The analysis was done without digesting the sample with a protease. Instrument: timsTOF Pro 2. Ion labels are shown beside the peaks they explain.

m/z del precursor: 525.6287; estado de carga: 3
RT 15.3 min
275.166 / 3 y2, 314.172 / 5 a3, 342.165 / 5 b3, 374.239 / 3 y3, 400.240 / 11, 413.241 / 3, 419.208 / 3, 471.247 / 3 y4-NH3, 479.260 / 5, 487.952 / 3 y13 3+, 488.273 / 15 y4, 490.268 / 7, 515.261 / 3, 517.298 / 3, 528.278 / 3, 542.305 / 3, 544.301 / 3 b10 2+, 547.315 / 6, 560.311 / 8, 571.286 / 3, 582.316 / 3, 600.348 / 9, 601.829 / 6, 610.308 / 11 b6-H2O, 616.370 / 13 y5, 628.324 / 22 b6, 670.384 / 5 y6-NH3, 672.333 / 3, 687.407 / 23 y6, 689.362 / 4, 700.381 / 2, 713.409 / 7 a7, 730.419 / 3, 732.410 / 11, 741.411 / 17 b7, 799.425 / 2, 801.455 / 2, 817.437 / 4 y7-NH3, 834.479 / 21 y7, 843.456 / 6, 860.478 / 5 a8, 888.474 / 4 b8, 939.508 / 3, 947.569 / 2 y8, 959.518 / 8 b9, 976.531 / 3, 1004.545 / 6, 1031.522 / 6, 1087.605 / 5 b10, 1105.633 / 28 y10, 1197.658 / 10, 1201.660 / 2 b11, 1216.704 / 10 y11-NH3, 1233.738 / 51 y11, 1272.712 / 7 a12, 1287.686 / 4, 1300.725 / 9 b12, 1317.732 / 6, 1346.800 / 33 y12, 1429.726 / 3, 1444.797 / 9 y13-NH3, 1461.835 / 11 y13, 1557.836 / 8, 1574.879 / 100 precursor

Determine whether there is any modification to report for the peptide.
Yes, report acetylation on the N-terminus.

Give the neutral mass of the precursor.
(m/z − 1.00728) × 3 = 1573.864 Da.

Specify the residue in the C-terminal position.
Lysine, i.e. K.

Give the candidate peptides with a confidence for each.
[Acetyl]-ADIKTGIFAKNVQK (99%)